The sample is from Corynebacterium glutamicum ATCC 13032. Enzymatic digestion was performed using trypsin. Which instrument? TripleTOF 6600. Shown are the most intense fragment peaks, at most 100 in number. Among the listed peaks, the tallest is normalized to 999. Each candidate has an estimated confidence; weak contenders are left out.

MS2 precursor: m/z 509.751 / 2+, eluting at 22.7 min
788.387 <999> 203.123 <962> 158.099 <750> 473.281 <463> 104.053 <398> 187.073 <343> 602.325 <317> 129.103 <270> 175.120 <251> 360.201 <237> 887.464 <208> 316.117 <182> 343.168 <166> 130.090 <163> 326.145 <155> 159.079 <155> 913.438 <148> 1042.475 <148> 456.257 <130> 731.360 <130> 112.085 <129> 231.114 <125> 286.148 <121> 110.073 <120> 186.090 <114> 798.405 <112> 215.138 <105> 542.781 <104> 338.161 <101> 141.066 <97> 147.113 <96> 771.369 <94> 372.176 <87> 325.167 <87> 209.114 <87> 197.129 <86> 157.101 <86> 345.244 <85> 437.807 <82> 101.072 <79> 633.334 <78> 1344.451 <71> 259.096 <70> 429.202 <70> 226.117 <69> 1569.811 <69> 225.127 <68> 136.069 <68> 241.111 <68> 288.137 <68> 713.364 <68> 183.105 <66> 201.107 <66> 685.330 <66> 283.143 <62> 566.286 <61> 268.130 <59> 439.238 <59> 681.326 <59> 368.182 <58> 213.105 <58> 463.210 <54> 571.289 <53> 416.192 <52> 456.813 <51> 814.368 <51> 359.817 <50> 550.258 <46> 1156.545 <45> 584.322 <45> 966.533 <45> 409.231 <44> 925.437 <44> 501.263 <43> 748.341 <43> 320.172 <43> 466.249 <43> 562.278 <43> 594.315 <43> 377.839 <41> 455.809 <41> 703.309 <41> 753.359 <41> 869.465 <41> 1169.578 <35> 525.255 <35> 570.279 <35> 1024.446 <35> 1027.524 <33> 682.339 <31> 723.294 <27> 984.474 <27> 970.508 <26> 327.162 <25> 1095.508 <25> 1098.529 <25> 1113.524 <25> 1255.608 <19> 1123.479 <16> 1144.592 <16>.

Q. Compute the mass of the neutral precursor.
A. Evaluating 2 × (m/z − 1.00728) gives 1017.487 Da.

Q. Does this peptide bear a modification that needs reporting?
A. Nope.

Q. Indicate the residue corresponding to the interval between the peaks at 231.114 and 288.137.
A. The observed gap, 57.023, agrees with the residue mass of glycine (G), 57.021.

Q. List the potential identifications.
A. MVGEEIGQR 99%

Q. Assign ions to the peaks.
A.
ion	m/z
y1	175.120
y3	360.201
y4	473.281
y5	602.325
y6	731.360
y7	788.387
y8	887.464
b2	231.114
b3	288.137
y2-NH3	286.148
y3-NH3	343.168
y4-NH3	456.257
y5-H2O	584.322
y6-H2O	713.364
y7-NH3	771.369
y8-H2O	869.465
b2-H2O	213.105
a2	203.123
int(GE)	187.073
int(EEI)	372.176
imm. Q	101.072
imm. M	104.053

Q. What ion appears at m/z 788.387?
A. At m/z 788.387: y7, corresponding to the last 7 residues (GEEIGQR), charge 1+.